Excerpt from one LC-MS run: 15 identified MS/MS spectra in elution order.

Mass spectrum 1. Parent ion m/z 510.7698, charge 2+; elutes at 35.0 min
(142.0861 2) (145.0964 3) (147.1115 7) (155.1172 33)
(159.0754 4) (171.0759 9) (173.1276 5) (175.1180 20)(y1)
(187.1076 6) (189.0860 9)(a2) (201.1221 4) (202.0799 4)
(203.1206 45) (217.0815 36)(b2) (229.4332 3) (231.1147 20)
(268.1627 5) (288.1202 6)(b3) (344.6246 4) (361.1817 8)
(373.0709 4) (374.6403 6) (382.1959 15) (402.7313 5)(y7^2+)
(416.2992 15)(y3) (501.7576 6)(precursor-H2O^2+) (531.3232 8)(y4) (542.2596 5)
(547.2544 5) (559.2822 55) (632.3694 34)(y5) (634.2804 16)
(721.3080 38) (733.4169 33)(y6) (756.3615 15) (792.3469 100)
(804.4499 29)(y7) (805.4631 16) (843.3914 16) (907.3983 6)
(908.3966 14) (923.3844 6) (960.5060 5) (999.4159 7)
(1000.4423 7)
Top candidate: TDATTDLKR 0.99
Modifications: none
Elemental formula: C41H73N13O17
Explained intensity: 29%
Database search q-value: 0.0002

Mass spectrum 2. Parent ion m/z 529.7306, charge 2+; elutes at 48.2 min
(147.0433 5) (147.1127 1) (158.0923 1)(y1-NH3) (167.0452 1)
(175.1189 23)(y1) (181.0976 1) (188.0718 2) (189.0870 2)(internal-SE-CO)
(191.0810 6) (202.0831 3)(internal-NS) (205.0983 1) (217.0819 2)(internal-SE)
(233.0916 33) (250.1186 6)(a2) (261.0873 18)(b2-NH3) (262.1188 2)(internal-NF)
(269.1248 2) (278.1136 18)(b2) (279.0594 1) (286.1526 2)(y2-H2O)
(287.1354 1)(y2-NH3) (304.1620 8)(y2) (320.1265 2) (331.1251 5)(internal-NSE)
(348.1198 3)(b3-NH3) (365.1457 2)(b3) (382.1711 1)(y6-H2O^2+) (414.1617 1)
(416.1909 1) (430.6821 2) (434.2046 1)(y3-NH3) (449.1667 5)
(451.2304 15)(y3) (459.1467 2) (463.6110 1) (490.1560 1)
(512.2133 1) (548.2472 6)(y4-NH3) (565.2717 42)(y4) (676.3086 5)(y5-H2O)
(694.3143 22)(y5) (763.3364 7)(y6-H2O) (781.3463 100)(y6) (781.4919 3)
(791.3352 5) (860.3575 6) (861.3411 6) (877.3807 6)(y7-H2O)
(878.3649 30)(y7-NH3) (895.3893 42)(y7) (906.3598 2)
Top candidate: YNSENFER 0.99
Modifications: none
Elemental formula: C45H63N13O17
Explained intensity: 80%
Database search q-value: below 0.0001

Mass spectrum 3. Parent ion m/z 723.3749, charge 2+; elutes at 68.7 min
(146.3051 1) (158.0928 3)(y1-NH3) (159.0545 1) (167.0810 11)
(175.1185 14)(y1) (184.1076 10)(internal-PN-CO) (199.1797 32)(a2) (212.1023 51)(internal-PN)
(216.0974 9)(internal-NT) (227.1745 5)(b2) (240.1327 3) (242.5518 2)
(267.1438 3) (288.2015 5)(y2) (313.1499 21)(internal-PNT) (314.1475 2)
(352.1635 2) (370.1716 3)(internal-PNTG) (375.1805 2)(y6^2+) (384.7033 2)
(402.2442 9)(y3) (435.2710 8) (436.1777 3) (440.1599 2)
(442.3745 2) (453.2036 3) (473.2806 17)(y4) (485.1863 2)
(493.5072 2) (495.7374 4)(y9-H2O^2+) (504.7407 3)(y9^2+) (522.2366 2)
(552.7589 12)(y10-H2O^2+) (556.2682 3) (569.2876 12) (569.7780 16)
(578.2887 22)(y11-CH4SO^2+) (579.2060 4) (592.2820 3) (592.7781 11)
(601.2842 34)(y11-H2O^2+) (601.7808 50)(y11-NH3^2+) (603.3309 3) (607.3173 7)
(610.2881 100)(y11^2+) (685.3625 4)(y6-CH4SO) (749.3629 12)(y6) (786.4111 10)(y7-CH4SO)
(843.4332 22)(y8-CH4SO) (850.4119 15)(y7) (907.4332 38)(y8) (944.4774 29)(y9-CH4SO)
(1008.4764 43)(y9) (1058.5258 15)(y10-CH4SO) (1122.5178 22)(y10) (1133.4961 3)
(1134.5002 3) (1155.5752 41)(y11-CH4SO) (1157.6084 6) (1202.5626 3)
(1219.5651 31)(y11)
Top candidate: LIPNTGTM(ox)EANLR 0.99
Modifications: oxidation on M8
Elemental formula: C60H104N18O21S
Explained intensity: 84%
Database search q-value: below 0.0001

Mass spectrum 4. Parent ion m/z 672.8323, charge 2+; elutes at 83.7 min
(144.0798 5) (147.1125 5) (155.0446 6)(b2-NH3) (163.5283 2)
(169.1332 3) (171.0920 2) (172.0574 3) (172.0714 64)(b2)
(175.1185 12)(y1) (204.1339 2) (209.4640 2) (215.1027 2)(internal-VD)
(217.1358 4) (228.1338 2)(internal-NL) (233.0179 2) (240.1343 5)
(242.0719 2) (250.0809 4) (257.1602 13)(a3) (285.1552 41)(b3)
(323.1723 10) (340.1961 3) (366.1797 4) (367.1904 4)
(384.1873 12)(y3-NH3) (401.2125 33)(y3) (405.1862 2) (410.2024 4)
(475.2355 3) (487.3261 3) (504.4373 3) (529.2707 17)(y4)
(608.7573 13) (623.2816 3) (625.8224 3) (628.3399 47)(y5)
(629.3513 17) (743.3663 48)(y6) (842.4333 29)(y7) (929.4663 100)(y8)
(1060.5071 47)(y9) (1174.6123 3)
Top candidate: GNLMSVDVQPER 0.99
Modifications: none
Elemental formula: C55H93N17O20S
Explained intensity: 80%
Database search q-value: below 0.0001

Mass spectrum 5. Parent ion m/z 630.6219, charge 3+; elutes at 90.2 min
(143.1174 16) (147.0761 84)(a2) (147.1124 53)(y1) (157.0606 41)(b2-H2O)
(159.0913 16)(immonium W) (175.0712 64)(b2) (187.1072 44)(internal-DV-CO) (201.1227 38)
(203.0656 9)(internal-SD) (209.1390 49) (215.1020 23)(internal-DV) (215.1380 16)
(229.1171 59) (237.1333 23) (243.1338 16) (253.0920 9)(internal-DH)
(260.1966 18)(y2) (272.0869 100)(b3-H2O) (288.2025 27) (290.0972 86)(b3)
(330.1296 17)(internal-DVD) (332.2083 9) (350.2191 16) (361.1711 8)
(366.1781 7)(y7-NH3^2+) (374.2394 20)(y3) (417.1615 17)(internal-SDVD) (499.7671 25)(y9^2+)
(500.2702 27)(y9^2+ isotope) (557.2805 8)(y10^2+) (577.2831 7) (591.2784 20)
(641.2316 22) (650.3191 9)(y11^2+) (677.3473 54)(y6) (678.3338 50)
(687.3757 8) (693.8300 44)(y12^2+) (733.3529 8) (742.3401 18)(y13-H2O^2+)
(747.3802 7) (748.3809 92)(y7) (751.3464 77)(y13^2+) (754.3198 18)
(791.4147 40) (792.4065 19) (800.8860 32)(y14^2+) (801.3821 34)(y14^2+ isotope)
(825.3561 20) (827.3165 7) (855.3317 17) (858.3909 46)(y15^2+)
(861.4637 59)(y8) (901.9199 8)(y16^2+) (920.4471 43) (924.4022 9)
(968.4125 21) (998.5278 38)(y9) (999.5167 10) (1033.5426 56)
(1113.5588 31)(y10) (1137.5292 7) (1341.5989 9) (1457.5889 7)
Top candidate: SSDVDSWDHLASSENIK 0.99
Modifications: none
Elemental formula: C79H120N22O32
Explained intensity: 64%
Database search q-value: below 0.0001

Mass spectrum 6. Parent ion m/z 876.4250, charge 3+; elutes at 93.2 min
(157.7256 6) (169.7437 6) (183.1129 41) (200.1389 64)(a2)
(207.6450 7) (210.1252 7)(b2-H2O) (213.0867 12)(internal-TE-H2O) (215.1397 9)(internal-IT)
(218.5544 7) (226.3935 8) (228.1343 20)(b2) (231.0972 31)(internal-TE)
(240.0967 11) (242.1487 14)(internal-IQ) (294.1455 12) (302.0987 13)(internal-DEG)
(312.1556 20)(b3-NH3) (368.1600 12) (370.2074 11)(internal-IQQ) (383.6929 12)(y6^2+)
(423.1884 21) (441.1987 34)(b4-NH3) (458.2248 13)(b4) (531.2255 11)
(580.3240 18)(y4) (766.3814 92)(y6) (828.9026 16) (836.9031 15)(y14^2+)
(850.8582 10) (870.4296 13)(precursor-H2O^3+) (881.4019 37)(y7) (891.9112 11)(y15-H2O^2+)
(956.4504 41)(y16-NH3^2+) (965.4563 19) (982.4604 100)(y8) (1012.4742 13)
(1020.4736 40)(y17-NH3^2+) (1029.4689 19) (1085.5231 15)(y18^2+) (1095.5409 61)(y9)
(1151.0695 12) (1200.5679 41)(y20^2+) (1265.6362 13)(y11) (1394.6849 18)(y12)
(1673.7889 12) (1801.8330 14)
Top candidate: QVTEIQQQYDEGLITDGERYNK 0.90
Modifications: none
Elemental formula: C112H175N31O42
Explained intensity: 75%
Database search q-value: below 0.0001

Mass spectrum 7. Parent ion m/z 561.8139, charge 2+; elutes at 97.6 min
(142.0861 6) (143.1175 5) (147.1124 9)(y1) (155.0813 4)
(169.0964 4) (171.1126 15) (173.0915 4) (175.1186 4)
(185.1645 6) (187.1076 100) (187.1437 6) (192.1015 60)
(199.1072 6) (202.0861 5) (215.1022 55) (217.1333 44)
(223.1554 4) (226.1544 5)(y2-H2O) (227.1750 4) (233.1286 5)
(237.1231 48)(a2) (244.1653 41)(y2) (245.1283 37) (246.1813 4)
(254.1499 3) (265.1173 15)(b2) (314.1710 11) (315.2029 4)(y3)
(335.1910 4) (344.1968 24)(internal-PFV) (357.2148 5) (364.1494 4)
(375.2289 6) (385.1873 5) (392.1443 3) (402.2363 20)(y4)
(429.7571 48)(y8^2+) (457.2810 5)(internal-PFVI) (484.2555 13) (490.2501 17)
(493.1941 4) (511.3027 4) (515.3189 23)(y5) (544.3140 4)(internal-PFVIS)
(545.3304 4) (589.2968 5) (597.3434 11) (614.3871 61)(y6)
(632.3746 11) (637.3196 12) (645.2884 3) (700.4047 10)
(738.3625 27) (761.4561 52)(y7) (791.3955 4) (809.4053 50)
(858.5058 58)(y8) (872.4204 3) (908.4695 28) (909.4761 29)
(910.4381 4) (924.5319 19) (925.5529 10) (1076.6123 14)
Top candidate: YTPFVISAPK 0.99
Modifications: none
Elemental formula: C55H83N11O14
Explained intensity: 37%
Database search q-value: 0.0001

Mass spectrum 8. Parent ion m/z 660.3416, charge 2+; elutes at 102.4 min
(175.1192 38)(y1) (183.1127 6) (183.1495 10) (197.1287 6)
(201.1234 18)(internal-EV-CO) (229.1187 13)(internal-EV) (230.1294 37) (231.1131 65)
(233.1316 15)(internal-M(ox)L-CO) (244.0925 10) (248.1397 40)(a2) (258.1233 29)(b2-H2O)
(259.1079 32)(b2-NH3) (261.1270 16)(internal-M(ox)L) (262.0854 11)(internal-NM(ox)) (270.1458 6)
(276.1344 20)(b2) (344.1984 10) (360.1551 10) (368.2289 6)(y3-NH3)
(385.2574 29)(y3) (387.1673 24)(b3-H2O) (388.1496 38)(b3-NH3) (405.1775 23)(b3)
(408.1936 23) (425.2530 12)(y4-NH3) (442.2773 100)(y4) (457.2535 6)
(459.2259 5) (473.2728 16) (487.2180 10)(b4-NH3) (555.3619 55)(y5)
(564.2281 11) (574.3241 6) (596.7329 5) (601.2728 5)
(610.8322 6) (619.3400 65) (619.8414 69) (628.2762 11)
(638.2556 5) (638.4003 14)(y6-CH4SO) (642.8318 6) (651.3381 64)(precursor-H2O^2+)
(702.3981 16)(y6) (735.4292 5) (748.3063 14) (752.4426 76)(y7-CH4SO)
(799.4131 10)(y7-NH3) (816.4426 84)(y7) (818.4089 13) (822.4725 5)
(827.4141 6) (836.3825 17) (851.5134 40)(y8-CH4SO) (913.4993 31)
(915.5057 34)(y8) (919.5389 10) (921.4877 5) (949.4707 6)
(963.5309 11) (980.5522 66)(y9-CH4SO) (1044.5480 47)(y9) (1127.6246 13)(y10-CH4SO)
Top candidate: QFEVNM(ox)LGPLR 0.99
Modifications: oxidation on M6
Elemental formula: C58H94N16O17S
Explained intensity: 66%
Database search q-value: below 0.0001

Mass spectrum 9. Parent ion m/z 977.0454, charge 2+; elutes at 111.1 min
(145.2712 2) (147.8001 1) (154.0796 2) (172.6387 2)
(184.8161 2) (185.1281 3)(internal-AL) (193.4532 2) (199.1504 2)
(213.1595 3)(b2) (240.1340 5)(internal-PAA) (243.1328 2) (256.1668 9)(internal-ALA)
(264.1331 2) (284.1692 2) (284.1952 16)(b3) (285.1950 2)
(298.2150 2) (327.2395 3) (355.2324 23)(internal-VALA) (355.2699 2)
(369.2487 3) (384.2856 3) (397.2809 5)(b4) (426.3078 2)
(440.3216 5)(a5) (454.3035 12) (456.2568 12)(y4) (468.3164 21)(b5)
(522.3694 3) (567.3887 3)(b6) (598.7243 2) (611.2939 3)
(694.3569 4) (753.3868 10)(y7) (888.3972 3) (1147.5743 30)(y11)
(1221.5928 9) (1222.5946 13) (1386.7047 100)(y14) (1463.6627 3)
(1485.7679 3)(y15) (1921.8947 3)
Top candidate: LVALAVPAAPAPEAPEPPSR 0.90
Modifications: none
Elemental formula: C89H145N23O26
Explained intensity: 73%
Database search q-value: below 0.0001

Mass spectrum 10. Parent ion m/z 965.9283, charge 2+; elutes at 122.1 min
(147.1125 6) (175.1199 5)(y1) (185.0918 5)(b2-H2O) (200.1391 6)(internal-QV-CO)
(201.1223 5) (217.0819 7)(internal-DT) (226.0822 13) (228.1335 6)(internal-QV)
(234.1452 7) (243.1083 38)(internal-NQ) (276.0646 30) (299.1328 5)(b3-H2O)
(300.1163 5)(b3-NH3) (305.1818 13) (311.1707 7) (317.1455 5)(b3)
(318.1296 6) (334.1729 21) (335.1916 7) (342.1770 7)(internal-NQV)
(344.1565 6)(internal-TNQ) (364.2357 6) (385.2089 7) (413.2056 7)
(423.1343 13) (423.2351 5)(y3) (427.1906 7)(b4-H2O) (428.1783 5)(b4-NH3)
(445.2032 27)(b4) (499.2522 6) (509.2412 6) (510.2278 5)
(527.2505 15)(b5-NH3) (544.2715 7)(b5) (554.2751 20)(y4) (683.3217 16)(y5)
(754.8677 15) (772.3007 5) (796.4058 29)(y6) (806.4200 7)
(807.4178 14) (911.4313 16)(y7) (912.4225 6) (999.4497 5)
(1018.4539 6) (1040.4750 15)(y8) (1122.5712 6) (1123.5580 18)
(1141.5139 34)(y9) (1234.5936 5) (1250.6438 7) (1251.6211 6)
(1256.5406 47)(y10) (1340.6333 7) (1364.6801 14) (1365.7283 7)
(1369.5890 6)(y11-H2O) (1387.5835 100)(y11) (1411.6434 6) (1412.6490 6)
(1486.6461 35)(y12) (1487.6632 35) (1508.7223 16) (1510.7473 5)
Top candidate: TTNQVMDTEDLEMFTR 0.99
Modifications: none
Elemental formula: C79H127N21O31S2
Explained intensity: 57%
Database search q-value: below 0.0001

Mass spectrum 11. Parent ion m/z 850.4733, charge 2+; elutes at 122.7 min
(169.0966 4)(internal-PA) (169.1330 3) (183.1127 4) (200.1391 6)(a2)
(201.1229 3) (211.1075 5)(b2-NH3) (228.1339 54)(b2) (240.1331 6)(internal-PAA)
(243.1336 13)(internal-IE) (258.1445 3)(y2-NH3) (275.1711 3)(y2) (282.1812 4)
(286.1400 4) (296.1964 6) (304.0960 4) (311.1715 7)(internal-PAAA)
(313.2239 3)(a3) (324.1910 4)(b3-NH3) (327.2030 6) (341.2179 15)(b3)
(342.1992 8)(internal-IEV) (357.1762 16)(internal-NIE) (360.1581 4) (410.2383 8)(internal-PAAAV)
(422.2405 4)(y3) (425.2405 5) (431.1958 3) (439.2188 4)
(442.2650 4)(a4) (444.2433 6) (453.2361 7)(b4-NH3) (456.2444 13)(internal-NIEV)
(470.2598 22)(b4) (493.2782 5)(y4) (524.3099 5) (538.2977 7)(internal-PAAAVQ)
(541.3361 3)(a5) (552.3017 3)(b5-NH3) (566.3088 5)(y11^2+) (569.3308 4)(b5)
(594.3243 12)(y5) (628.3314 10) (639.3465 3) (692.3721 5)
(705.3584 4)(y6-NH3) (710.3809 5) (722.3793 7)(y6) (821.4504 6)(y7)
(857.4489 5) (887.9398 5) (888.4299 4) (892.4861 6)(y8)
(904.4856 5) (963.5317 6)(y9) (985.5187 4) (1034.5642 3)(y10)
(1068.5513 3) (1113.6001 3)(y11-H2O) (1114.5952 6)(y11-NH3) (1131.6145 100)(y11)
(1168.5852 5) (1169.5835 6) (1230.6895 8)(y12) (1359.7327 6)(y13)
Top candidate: LNIEVPAAAVQTAFQK 0.99
Modifications: none
Elemental formula: C77H126N20O23
Explained intensity: 77%
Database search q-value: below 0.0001
Likely interfering peptide: LMDAVTYYLPSPAEK/2 at m/z 849.43, with 360.1581 [b3], 431.1958 [b4], 444.2433 [y4], 628.3314 [y6], 1168.5852 [y10]

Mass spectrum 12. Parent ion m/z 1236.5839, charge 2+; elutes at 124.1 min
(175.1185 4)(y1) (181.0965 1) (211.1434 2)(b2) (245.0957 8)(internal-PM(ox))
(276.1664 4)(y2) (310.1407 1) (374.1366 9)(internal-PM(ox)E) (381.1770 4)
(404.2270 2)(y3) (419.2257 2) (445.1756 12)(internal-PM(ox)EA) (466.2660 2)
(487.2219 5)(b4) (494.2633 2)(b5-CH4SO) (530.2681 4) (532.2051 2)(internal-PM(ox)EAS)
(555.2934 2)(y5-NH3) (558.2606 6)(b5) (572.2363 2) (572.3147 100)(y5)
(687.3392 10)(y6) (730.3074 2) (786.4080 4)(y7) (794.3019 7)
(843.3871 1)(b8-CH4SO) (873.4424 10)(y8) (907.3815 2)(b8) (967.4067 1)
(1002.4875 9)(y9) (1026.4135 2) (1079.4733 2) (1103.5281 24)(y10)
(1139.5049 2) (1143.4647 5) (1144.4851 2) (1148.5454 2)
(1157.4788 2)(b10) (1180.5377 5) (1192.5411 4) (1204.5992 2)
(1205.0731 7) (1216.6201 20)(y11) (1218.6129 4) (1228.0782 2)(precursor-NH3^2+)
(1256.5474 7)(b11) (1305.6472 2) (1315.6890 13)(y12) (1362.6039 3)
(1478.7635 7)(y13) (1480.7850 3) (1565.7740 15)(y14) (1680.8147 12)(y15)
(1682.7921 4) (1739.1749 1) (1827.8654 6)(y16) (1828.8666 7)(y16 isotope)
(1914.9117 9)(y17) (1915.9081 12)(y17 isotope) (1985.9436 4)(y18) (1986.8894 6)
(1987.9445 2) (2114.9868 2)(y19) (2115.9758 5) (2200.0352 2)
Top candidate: IPM(ox)EASFDSYVITESVDPAQTR 0.99
Modifications: oxidation on M3
Elemental formula: C107H166N26O39S
Explained intensity: 79%
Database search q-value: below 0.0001

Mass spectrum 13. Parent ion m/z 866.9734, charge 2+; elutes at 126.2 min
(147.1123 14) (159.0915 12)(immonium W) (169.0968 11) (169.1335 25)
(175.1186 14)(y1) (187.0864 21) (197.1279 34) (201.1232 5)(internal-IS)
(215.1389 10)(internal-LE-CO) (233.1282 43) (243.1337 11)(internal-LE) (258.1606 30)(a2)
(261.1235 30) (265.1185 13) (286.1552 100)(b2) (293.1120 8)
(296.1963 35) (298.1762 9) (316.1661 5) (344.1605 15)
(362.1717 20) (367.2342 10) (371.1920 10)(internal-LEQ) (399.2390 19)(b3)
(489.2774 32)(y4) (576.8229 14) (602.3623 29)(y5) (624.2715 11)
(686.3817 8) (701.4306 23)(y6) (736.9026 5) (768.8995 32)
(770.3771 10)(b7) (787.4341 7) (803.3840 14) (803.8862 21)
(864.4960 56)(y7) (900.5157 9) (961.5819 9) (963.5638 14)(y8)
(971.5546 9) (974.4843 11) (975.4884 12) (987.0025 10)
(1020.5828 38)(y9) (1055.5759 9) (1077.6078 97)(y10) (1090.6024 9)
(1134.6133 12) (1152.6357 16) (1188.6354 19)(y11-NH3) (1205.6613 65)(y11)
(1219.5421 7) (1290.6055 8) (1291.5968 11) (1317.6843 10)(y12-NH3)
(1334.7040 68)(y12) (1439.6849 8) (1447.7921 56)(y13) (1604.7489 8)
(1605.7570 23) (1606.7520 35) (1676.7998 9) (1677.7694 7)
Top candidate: VWLEQGGVYVISNLR 0.99
Modifications: none
Elemental formula: C80H125N21O22
Explained intensity: 54%
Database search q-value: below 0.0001

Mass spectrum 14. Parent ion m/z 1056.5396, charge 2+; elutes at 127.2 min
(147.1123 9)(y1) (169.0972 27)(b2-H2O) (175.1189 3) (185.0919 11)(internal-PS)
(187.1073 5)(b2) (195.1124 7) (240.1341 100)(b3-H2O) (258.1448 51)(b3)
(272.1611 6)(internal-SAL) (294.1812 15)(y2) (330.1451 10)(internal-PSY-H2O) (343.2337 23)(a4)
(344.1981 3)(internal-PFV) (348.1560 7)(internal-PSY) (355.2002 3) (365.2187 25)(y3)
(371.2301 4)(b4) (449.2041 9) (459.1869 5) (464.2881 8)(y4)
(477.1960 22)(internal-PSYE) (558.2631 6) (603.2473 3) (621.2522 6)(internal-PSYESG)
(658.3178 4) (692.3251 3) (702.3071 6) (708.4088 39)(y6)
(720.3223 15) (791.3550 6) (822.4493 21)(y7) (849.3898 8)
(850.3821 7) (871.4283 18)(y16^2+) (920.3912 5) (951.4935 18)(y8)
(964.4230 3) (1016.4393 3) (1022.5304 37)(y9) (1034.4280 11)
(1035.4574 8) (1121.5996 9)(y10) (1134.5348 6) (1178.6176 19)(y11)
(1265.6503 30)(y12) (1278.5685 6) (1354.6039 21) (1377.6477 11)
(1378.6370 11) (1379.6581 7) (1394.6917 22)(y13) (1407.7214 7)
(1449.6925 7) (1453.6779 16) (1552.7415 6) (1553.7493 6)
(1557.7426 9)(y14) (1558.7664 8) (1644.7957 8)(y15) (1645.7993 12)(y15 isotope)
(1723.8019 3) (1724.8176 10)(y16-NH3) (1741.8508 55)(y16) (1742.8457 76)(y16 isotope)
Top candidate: VSALPSYESGVAENPFVAFK 0.99
Modifications: none
Elemental formula: C98H146N22O30
Explained intensity: 75%
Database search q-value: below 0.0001

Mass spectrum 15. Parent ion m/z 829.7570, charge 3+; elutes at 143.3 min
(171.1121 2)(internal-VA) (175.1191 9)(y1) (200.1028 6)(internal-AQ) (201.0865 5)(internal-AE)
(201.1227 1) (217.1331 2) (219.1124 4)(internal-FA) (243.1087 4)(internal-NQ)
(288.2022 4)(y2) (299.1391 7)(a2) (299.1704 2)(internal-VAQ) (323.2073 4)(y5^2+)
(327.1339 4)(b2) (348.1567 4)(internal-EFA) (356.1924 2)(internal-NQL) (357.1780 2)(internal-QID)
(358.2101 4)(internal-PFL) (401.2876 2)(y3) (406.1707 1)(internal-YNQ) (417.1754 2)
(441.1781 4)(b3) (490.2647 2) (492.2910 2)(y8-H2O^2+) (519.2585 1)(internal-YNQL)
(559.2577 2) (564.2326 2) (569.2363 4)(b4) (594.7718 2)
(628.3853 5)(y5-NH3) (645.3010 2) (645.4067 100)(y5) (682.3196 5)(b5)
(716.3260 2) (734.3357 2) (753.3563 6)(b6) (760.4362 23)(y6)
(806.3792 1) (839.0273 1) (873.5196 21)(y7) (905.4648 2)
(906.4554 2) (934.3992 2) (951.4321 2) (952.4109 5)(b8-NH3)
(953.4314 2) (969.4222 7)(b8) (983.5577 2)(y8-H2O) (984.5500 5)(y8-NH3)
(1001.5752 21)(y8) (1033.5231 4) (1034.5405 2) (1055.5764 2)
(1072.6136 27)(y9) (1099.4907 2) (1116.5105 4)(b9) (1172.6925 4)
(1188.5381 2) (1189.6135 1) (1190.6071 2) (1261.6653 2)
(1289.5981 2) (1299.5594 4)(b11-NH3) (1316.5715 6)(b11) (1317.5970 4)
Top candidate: YYNQLASEFAEVAQIDPFLLR 0.99
Modifications: none
Elemental formula: C116H171N27O34
Explained intensity: 85%
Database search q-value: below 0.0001

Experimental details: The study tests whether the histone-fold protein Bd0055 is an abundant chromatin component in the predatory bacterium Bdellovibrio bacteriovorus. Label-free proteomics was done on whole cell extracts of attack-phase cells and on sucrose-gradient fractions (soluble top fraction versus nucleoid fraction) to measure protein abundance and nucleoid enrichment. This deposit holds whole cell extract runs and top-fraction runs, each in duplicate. The sample: organism: Bdellovibrio bacteriovorus; material: cells; extract: whole cell extract; method: Q Exactive, HCD, 120 min gradient. The proteins had been digested by trypsin. The fragments were produced by HCD.